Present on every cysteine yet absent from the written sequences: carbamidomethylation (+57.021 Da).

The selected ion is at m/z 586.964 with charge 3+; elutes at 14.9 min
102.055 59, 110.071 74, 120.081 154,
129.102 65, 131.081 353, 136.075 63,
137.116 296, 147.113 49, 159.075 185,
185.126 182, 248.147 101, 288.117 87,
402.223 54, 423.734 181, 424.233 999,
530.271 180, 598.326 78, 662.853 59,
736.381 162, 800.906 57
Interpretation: SAEFEK(+8)PDPTR(+10)NPSR(+10)
Match confidence: almost certain
Alternative assignments: none
Modifications: a heavy SILAC label on K6, a heavy SILAC label on R11 and a heavy SILAC label on R15
Matched intensity: 74%
Backbone bonds with an ion: 7 of 14
Taxon: Homo sapiens
Precursor neutral mass: 1757.870 Da
Order not fixed by the main ion series: S1-A2, P7-D8, P9-S14
Labelled peaks: {"y1 +R(+10)": 185.126, "y7++": 424.233, "y9++ +PD": 530.271, "y10++ +K(+8)": 598.326, "y11++ +E": 662.853, "y12++ +F": 736.381, "y13++ +E": 800.906, "b2 +SA": 159.075, "b3 +E": 288.117, "a2": 131.081, "imm E": 102.055, "imm F": 120.081}

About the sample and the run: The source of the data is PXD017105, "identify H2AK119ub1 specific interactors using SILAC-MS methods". The biological material was derived from Homo sapiens. SILAC-labelled 293T nuclear extract; pull-down with biotinylated H2A or H2AK119ub1 mononucleosomes on streptavidin beads; light and heavy eluates combined, in-gel digested; nano-LC-MS/MS on Easy nLC 1000 with Q Exactive. Experimental condition: strain: HEK293T; material: nuclear extract pull-down; extract: mononucleosome pull-down, in-gel digest; bait: H2AK119ub1 mononucleosome and unmodified H2A mononucleosome mixed. Proteins were proteolysed with trypsin. The instrument was Q Exactive, and the fragmentation method was HCD.